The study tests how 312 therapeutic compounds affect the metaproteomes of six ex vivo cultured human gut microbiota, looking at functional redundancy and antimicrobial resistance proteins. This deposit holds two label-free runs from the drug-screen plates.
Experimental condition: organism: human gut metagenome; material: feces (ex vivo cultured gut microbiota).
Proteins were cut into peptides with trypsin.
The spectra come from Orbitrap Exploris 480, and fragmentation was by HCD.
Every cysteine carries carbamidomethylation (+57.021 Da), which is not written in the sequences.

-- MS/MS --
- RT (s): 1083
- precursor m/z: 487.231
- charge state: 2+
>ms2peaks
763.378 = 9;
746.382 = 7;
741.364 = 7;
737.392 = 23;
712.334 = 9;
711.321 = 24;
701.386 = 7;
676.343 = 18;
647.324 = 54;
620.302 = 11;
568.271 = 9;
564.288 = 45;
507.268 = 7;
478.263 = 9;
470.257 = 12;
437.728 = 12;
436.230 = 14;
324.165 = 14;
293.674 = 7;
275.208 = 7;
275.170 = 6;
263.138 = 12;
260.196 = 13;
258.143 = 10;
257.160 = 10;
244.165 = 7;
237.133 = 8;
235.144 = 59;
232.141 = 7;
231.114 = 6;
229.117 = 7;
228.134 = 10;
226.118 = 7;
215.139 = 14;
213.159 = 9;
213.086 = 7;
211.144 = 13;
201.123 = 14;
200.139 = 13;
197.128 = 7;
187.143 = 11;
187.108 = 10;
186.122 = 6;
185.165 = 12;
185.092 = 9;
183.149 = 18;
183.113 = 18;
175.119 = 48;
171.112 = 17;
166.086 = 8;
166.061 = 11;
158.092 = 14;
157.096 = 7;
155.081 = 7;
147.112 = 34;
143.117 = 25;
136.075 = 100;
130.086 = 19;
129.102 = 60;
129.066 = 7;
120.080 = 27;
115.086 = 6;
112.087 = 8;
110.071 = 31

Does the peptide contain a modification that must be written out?
Yes, it is modified: oxidation on M3.

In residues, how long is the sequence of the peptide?
9 residues.

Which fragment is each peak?
m/z 136.075: imm. Y
m/z 235.144: a2
m/z 647.324: y7-CH4SO
m/z 175.119: y1
m/z 564.288: y6
m/z 120.080: imm. F
m/z 711.321: y7
m/z 158.092: y1-NH3
m/z 436.230: y4
m/z 263.138: b2
m/z 112.087: imm. R-NH3
m/z 507.268: y5
m/z 232.141: y2

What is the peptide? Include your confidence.
#1 YVM(+15.99)GAGFGR (99%)

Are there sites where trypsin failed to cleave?
It has none.